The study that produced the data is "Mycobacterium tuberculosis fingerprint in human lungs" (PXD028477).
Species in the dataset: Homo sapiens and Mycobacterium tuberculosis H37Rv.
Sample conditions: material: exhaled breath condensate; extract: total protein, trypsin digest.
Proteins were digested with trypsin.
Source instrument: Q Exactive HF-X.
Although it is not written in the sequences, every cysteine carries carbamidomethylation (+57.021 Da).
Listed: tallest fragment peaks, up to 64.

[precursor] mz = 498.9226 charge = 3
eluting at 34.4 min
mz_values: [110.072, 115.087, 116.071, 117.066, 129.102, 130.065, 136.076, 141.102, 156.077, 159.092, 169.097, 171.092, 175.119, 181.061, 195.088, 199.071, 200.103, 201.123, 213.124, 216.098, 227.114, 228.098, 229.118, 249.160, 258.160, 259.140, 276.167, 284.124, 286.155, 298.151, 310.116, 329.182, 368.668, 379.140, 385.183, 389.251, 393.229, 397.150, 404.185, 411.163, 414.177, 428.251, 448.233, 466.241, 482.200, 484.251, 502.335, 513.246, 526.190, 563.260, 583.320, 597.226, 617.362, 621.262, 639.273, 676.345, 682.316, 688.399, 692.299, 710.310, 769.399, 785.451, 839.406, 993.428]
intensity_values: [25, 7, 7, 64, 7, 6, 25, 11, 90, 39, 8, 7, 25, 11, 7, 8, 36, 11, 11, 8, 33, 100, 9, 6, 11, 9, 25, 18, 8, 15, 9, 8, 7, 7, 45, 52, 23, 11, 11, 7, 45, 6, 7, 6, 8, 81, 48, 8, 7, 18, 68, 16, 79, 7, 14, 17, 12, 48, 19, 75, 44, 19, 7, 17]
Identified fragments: y1 +R (175.119); y2 +T (276.167); y3 +L (389.251); y4 +L (502.335); y5 +D (617.362); y6 +A (688.399); y7 +P (785.451); y7(2+) (393.229); b2 +LD (229.118); b6 (639.273); b7 +A (710.310); b8(2+) +P (404.185); b10 +AD (993.428); y2-17 (259.140); b6-18 (621.262); b7-18 (692.299); a2 (201.123); a7 (682.316); int. DAP (284.124); int. DGH (310.116); int. DGHT (411.163); imm(H) (110.072)
Interpretation: LDGHTDAPADLLTR 99%
Molecular formula: C63H103N19O23; Calculated mass: 1493.7474 Da; Intensity explained: 37%; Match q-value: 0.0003; Species: Mycobacterium tuberculosis; Precursor neutral mass: 1493.746 Da; Residues whose order the peaks leave open: L1-D2, G3-D6